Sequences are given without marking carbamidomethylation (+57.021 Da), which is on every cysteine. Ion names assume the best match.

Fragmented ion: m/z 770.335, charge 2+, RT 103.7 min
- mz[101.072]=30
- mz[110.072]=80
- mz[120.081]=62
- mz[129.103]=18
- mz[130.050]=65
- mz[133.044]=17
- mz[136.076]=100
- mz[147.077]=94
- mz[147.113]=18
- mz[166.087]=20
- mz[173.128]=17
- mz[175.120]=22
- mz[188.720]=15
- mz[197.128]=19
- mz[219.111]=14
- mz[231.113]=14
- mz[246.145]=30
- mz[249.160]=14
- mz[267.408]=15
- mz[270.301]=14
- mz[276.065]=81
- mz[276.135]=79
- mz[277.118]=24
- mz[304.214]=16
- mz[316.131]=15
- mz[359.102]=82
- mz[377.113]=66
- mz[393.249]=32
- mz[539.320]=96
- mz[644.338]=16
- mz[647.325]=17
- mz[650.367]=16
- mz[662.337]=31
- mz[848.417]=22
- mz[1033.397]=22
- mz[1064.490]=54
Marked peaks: 147.11: y1+ +K, 662.34: y6+, 848.42: y7+ +W, 1064.49: y9+ +DT, 276.07: b2+ +CD, 377.11: b3+ +T, 129.10: y1-H2O+, 359.10: b3-H2O+, 133.04: a1+
Best candidate: CDTVDTWLDDTAK [high]
Modifications: only the fixed ones | Molecular formula: C64H98N16O26S | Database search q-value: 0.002 | Species: Homo sapiens | Measured neutral mass: 1538.655 Da | Order not fixed by the main ion series: C1-D2, D5-T6, L8-A12

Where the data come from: Organism of origin: Homo sapiens. Sample details: material: brain microvessels; extract: tryptic peptides (FASP). Digestion enzyme: trypsin. Fragmentation by HCD; spectra measured on Q Exactive HF.